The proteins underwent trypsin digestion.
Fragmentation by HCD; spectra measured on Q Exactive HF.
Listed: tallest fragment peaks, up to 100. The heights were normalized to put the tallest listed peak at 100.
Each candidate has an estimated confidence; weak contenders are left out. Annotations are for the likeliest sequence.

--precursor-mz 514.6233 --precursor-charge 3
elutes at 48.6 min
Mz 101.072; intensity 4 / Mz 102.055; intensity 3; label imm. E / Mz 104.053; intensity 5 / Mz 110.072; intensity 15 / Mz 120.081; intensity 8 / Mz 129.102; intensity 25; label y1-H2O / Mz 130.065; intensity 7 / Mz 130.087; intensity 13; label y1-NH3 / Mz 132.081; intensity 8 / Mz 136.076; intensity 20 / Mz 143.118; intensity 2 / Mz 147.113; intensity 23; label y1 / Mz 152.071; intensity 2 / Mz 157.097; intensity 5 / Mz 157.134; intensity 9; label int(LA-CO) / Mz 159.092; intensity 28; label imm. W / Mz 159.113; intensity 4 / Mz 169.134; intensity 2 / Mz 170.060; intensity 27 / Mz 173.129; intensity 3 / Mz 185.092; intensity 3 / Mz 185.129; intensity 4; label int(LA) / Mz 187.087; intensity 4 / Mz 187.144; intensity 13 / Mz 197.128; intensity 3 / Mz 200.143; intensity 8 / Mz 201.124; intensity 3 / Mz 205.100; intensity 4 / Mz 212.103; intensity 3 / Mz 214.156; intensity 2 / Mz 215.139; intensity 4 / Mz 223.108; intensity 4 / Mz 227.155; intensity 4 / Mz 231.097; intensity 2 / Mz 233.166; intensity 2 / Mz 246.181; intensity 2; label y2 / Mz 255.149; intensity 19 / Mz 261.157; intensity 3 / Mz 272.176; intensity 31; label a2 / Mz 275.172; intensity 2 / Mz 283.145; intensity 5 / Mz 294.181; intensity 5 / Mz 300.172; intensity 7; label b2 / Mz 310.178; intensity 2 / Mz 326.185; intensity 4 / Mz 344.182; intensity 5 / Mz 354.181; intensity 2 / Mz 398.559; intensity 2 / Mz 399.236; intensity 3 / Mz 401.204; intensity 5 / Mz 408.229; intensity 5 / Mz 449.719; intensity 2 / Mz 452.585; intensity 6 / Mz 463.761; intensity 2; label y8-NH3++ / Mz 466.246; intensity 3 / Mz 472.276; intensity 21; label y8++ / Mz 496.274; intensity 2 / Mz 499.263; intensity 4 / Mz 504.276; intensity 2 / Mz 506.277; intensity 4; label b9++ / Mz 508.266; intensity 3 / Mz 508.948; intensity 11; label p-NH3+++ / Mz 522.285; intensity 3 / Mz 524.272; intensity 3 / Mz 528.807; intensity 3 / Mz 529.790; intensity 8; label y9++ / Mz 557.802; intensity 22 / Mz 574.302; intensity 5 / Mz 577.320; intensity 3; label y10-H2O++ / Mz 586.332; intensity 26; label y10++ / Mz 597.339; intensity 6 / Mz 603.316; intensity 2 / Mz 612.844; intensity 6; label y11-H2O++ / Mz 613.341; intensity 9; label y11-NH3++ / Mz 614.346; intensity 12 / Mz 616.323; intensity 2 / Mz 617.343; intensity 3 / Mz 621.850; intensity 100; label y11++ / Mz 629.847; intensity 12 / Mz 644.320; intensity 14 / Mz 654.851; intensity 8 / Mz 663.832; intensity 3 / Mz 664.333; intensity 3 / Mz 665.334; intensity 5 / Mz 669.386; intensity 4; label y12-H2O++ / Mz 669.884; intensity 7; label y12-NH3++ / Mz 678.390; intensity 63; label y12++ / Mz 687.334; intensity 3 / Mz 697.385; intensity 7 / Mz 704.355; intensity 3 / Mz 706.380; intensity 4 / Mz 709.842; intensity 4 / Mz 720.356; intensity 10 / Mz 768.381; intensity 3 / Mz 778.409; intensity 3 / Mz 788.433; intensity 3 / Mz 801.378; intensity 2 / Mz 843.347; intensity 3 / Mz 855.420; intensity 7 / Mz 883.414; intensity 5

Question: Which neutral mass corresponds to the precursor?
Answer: 1540.848 Da, found by subtracting 1.00728 from the m/z and multiplying the difference by 3.

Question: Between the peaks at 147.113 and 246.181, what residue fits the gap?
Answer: The spacing comes out at 99.068. That corresponds to valine (V), residue mass 99.068.

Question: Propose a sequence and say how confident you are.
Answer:
1. WLAIDANARREVK (confidence 0.99)

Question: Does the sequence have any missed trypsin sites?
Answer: 2, on the C-terminal side of R9 and R10.

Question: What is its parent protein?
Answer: Importin subunit beta-1 (Kpnb1, P70168), residues 80 to 92.